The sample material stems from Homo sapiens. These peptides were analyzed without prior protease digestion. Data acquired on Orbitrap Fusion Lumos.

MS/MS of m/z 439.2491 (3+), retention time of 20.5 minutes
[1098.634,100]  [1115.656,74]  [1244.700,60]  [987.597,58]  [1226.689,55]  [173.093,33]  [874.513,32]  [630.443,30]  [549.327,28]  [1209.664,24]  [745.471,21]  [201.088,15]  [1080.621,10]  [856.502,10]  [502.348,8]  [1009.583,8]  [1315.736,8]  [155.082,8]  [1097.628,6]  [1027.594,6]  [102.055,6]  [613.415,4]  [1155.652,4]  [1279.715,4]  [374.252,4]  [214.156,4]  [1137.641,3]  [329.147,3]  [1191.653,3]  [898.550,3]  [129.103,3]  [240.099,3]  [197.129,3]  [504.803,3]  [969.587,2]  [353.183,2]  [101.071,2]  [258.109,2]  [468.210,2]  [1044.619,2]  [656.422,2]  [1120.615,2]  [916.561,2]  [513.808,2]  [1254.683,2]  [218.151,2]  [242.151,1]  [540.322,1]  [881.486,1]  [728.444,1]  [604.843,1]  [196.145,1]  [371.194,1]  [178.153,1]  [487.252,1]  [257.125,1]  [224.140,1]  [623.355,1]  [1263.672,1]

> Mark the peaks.
ion	m/z
y2	218.15
y3	374.25
y4	502.35
y5	630.44
y6	745.47
y7	874.51
y8	987.60
y9	1115.66
y10	1244.70
b2	201.09
b3	329.15
b10	1226.69
y5-NH3	613.42
y6-NH3	728.44
y7-H2O	856.50
y8-H2O	969.59
y9-NH3	1098.63
y9-H2O 2+	549.33
b10-NH3	1209.66
b10-H2O 2+	604.84
a2	173.09
prec	1315.74
internal-QL-CO	214.16
internal-EQ-H2O	240.10
internal-QL	242.15
internal-EQ	258.11
internal-EQL-H2O	353.18
internal-EQL	371.19
imm. Q	101.07
imm. E	102.06

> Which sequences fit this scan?
AEQLEDKKRKA
ID confidence: 99%

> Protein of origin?
Phosphoacetylglucosamine mutase (PGM3, O95394), residues 391 to 401.

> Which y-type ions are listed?
y2, y3, y4, y5, y6, y7, y8, y9 and y10.